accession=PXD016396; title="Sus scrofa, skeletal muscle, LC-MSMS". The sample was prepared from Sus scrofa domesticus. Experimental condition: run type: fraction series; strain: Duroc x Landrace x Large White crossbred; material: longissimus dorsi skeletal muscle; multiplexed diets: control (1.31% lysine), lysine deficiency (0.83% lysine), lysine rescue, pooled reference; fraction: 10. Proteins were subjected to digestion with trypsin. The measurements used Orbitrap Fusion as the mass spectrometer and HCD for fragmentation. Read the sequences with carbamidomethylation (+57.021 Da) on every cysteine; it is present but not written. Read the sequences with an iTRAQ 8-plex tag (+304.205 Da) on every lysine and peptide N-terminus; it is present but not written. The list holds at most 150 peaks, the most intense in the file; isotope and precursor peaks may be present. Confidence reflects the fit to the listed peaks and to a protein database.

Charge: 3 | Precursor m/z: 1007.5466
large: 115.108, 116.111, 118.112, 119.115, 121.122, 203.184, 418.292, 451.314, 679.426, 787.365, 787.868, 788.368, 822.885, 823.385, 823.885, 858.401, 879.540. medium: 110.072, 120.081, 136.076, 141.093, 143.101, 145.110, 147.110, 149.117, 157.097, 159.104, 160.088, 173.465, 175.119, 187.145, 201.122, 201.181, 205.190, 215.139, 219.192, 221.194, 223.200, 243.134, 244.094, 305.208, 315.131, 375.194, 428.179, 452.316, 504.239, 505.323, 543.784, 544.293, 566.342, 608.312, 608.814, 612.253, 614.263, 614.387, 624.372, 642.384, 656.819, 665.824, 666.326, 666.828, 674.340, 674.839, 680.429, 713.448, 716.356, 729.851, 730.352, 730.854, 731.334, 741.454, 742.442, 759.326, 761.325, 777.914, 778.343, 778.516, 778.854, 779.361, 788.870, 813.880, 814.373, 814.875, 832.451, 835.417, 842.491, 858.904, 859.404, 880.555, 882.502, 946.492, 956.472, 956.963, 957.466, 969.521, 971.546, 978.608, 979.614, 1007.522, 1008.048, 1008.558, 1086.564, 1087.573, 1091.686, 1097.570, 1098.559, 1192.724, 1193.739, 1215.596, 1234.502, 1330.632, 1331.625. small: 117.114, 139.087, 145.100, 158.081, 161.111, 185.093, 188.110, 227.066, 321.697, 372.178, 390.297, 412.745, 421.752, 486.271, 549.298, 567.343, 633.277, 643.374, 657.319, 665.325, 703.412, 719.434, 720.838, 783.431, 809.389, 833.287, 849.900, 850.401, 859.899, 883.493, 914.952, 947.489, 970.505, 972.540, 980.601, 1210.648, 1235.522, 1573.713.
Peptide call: LSHVTEDEDQDAALTIVTVLDK
Estimated confidence: very high, 99%
Runners-up: none
Calculated mass: 3019.6175 Da
Mass error: +0.2 ppm
Bond coverage: 20 of 21
Ion assignments: Imm-H = 110.07 | reporter ion = 115.11 | reporter ion = 116.11 | reporter ion = 117.11 | reporter ion = 118.11 | reporter ion = 119.12 | reporter ion = 121.12 | int LT-CO = 187.15 | int VT = 201.12 | int LT = 215.14 | int DQ = 244.09 | int QDA = 315.13 | b3^2+ = 321.70 | a1 = 390.30 | b5-H2O^2+ = 412.75 | b1 = 418.29 | b5^2+ = 421.75 | y1 = 451.31 | y1 13C = 452.32 | b6^2+ = 486.27 | b2 = 505.32 | b7^2+ = 543.78 | y2 = 566.34 | y2 13C = 567.34 | b8^2+ = 608.31 | b8^2+ 13C = 608.81 | a3 = 614.39 | b3-H2O = 624.37 | b3 = 642.38 | b9-H2O^2+ = 656.82 | b9-H2O^2+ 13C = 657.32 | b9^2+ = 665.82 | b9^2+ 13C = 666.33 | b9^2+ 13C2 = 666.83 | y3 = 679.43 | y3 13C = 680.43 | b10-H2O^2+ = 720.84 | b10^2+ = 729.85 | b10^2+ 13C = 730.35 | b10^2+ 13C2 = 730.85 | b4 = 741.45 | b11-H2O^2+ = 778.34 | b11-NH3^2+ = 778.85 | b11-NH3^2+ 13C = 779.36 | b11^2+ = 787.37 | b11^2+ 13C = 787.87 | b11^2+ 13C2 = 788.37 | b11^2+ 13C3 = 788.87 | b12-H2O^2+ = 813.88 | b12-NH3^2+ = 814.37 | b12-NH3^2+ 13C = 814.88 | b12^2+ = 822.89 | b12^2+ 13C = 823.39 | b12^2+ 13C2 = 823.89 | b5 = 842.49 | b13-NH3^2+ = 849.90 | b13-NH3^2+ 13C = 850.40 | b13^2+ = 858.40 | b13^2+ 13C = 858.90 | b13^2+ 13C2 = 859.40 | b13^2+ 13C3 = 859.90 | y5 = 879.54 | b14^2+ = 914.95 | b15-H2O^2+ = 956.47 | b6 = 971.55 | y6 = 978.61 | y6 13C = 979.61 | b7 = 1086.56 | b7 13C = 1087.57 | y7 = 1091.69 | y8 = 1192.72 | b8 = 1215.60 | b9 = 1330.63 | b9 13C = 1331.63 | b11 = 1573.71